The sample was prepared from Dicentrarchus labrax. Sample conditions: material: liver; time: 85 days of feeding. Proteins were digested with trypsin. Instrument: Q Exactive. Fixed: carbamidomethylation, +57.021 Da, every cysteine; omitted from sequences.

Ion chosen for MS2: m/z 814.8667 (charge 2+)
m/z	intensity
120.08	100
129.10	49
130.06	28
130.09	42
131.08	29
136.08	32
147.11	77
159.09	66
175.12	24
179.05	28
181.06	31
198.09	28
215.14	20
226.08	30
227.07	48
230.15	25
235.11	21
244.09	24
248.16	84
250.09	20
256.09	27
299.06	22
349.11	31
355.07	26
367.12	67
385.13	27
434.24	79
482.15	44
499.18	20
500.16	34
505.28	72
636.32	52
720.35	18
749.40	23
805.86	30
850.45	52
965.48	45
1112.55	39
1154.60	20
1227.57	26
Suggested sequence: QDGTDFDTLMAWTK, near certain
PTMs: none
Molecular formula: C71H105N17O25S
Precursor error: +0.0 ppm
Observed mass: 1627.719 Da
Fragment matches:
120.08	100	immonium F
129.10	49	y1-H2O
130.06	28	?
130.09	42	y1-NH3
131.08	29	?
136.08	32	?
147.11	77	y1
159.09	66	immonium W
175.12	24	?
179.05	28	?
181.06	31	?
198.09	28	?
215.14	20	int(TL)
226.08	30	b2-H2O
227.07	48	b2-NH3
230.15	25	y2-H2O
235.11	21	?
244.09	24	b2
248.16	84	y2
250.09	20	?
256.09	27	?
299.06	22	?
349.11	31	?
355.07	26	?
367.12	67	?
385.13	27	b4-NH3
434.24	79	y3
482.15	44	?
499.18	20	b5-H2O
500.16	34	b5-NH3
505.28	72	y4
636.32	52	y5
720.35	18	?
749.40	23	y6
805.86	30	precursor-H2O(2+)
850.45	52	y7
965.48	45	y8
1112.55	39	y9
1154.60	20	?
1227.57	26	y10